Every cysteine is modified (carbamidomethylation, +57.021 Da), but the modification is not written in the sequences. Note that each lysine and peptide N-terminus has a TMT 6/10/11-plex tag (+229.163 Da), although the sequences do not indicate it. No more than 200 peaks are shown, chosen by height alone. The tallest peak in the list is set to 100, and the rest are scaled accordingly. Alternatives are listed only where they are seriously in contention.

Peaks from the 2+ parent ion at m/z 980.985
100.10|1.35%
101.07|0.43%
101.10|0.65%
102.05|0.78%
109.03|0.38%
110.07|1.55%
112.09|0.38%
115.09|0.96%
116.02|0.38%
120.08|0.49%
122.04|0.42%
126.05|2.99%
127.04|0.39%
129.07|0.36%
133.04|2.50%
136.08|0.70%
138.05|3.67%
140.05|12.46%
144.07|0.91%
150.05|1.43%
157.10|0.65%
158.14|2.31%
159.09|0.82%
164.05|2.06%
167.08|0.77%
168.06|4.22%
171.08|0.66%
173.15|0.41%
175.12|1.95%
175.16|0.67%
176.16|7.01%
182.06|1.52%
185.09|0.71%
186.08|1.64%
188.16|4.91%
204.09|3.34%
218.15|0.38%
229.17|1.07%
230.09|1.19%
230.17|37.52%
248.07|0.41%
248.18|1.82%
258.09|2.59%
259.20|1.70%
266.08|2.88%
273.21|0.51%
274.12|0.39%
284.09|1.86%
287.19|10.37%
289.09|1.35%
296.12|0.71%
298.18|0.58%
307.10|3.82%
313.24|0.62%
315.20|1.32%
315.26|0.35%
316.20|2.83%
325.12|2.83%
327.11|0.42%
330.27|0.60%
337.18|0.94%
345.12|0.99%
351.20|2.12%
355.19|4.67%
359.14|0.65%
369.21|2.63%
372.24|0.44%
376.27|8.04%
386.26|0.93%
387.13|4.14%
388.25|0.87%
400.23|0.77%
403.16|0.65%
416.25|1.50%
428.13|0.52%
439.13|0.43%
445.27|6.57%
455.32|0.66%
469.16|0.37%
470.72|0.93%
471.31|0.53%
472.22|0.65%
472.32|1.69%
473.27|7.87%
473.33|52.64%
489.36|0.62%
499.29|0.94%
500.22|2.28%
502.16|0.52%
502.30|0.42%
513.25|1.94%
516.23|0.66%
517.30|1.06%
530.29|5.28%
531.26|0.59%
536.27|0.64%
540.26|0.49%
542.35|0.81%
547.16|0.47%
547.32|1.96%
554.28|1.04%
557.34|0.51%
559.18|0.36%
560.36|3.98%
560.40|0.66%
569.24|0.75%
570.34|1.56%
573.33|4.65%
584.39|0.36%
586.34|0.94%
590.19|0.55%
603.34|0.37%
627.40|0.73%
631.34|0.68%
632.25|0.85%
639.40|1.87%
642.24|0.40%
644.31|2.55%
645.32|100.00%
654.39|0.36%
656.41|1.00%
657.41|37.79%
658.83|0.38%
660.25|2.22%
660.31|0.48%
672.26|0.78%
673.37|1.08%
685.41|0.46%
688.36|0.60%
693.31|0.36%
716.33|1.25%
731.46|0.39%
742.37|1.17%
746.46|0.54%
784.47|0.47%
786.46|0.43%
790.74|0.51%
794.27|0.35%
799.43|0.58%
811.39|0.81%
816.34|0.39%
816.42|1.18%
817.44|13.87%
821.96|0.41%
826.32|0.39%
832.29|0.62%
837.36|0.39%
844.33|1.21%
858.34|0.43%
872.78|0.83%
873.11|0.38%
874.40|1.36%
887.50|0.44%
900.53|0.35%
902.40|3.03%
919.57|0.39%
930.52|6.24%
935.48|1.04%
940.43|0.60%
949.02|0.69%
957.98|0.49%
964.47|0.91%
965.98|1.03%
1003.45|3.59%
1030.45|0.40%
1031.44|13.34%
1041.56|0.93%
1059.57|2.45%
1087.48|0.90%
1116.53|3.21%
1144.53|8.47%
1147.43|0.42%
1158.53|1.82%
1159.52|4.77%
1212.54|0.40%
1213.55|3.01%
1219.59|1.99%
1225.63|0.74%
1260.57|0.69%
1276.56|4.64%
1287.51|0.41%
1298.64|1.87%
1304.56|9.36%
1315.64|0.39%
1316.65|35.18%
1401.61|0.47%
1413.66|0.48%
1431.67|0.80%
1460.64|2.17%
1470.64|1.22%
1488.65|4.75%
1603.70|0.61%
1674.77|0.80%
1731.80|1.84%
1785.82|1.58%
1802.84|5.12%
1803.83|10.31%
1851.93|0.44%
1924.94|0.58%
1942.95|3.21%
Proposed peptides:
- GWGDPCELCPSPK (prob. 99%)
Modifications: only the fixed ones
Explained intensity: 68%
Bonds covered: 12 of 12
From protein: Uncharacterized protein (NEMVEDRAFT_v1g212, A7SBZ1)
Neutral mass: 1959.955 Da
Residues whose order the peaks leave open: none
Interpreted peaks: 102.05 (immonium E); 133.04 (immonium C(cam)); 157.10 (int. PS-CO); 159.09 (immonium W); 167.08 (int. PS-H2O); 185.09 (int. PS); 230.09 (int. PC-CO); 230.17 (whole tag); 258.09 (int. PC); 259.20 (a1); 274.12 (int. LC); 287.19 (b1); 327.11 (int. CPS-H2O); 345.12 (int. CPS); 359.14 (int. WGD); 376.27 (y1); 387.13 (int. PCE); 403.16 (int. CEL); 445.27 (a2); 455.32 (y2-H2O); 473.27 (b2); 473.33 (y2); 500.22 (int. PCEL); 502.16 (int. DPCE); 502.30 (a3); 530.29 (b3); 542.35 (y3-H2O); 560.36 (y3); 639.40 (y4-H2O); 645.32 (b4); 657.41 (y4); 658.83 (y9^2+); 660.25 (int. PCELC); 742.37 (b5); 799.43 (y5-H2O); 817.44 (y5); 874.40 (a6); 902.40 (b6); 930.52 (y6); 1003.45 (a7); 1031.44 (b7); 1041.56 (y7-H2O); 1059.57 (y7); 1116.53 (a8); 1144.53 (b8); 1219.59 (y8); 1276.56 (a9); 1298.64 (y9-H2O); 1304.56 (b9); 1316.65 (y9); 1401.61 (b10); 1413.66 (y10-H2O); 1431.67 (y10); 1470.64 (b11-H2O); 1674.77 (y12)

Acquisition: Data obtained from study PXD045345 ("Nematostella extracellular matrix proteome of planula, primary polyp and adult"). The material is from Nematostella vectensis. Protease: trypsin. The data come from Q Exactive.